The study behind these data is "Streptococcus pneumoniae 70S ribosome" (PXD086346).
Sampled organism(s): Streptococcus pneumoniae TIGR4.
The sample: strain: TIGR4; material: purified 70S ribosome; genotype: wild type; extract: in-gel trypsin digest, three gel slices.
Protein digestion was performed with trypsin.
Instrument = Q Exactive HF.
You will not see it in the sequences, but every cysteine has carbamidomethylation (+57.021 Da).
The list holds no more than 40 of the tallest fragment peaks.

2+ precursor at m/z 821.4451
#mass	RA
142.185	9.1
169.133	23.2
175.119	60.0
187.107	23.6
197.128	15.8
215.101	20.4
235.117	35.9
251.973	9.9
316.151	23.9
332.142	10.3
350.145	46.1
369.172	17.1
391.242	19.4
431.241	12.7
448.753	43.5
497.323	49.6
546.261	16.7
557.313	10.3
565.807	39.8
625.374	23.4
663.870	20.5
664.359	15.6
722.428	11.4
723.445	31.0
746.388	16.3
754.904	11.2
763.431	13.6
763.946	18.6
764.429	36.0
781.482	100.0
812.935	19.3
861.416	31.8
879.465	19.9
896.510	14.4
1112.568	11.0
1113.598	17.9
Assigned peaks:
- y1+ +R, 175.12
- y4+ +PPK, 497.32
- y7+ +GAR, 781.48
- y7++, 391.24
- y8+ +N(deam), 896.51
- y8++, 448.75
- y10++ +PH, 565.81
- y12++ +PV, 663.87
- y14++ +VT, 763.95
- b2+ +DV, 215.10
- b3+ +T, 316.15
- b7+, 746.39
- b8+ +N(deam), 861.42
- y8-NH3+, 879.47
- y10-NH3+, 1113.60
- a2+, 187.11
- precursor-NH3++, 812.94
- int. PV-CO, 169.13
- int. PV, 197.13
- int. PH, 235.12
- int. PHN(deam), 350.15
- int. PVPH, 431.24
First choice: DVTPVPHN(deam)GARPPKR
Reliability: almost certain
Other contenders: nothing close
Elemental formula: C71H116N24O21 | Calculated monoisotopic mass: 1640.8747 Da | Mass error: +0.6 ppm | Intensity explained: 75% | Backbone bonds with an ion: 8 of 14 | Protein match: Small ribosomal subunit protein uS11 (rpsK, P66359) | Residues: 110-124 | Residues whose order the peaks leave open: P4-V5, P6-H7, G9-R11, P12-K14